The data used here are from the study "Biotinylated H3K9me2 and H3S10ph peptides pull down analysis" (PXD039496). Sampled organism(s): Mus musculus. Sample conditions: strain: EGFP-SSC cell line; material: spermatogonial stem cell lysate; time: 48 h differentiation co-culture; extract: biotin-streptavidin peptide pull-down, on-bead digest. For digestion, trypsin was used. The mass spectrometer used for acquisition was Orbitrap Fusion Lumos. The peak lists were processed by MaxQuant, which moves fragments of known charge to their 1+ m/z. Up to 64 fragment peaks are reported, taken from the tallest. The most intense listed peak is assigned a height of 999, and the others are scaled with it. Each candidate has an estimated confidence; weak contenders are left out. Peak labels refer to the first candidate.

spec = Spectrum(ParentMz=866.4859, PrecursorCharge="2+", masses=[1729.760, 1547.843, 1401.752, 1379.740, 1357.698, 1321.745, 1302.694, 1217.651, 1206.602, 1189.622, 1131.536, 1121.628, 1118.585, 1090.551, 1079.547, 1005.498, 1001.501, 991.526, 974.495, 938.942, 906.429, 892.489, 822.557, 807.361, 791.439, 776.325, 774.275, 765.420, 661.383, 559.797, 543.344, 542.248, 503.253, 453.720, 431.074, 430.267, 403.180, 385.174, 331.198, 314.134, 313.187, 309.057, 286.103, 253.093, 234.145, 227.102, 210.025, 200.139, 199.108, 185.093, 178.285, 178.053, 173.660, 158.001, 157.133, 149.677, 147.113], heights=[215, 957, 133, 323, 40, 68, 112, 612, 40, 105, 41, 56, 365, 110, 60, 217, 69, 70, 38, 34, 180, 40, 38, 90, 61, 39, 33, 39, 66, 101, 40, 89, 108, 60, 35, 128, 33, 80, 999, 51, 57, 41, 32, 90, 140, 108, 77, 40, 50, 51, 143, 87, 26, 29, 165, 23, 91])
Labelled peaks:
147.113 → y(1)
157.133 → a(2)
185.093 → int PS
199.108 → int PE-CO
227.102 → int PE
234.145 → y(2)
313.187 → y(3)-H2O
314.134 → int PES
331.198 → y(3)
430.267 → y(4)
542.248 → int PESLD
543.344 → y(5)
661.383 → y(12)++
765.420 → y(14)-H2O++
1090.551 → b(10)
1121.628 → y(10)
1189.622 → b(11)
1302.694 → b(12)
1321.745 → y(12)
1547.843 → y(14)
Peptide call: AIPESLDQHVVLVPSK (very high)
Modified residues: none
Formula: C78H130N20O24
Cleavages seen: 9 of 15
Peptide ends: one end was not made by the enzyme
Order taken from the database: A1-I2, P3-E4, S5-L6, D7-V10